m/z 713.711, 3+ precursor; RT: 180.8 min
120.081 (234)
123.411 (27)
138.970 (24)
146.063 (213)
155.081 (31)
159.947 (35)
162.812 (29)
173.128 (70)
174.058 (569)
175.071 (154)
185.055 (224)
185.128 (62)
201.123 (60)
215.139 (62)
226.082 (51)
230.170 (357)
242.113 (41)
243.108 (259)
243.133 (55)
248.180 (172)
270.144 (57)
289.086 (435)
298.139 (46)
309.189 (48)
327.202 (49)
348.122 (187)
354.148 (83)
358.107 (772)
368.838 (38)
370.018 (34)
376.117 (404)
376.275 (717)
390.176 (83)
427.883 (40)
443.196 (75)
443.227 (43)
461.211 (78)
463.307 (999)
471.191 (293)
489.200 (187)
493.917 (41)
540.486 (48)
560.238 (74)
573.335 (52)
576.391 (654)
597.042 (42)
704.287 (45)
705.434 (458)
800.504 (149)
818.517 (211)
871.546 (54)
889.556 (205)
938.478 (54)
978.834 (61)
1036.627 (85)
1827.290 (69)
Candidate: [Acetyl]-MDSLATSINQFALELSK[TMT6plex] (confidence 99%)
Intensity explained: 83%; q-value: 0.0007; Order taken from the database: T6-Q10
Ions assigned: 120.081 (imm. F); 146.063 (a1); 173.128 (internal SL-28); 174.058 (b1); 185.128 (internal LA); 201.123 (internal SL); 215.139 (internal LE-28); 230.170 (whole tag); 243.108 (internal NQ); 243.133 (internal LE); 289.086 (b2); 348.122 (a3); 358.107 (b3-18); 376.117 (b3); 376.275 (y1); 390.176 (internal NQF); 443.227 (internal SINQ); 461.211 (internal NQFA); 463.307 (y2); 471.191 (b4-18); 489.200 (b4); 560.238 (b5); 576.391 (y3); 705.434 (y4); 800.504 (y5-18); 818.517 (y5); 871.546 (y6-18); 889.556 (y6); 1036.627 (y7)

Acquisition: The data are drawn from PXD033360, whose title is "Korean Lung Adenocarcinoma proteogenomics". Species of origin: Homo sapiens. Sample details: material: lung tissue; clinical group: never-smoker lung adenocarcinoma without EGFR or ALK alteration; extract: tryptic peptides, high-pH reversed-phase fraction, global proteome; fraction: 3. Peptides were produced with trypsin as the protease. Fragment spectra were generated by HCD and measured on Q Exactive.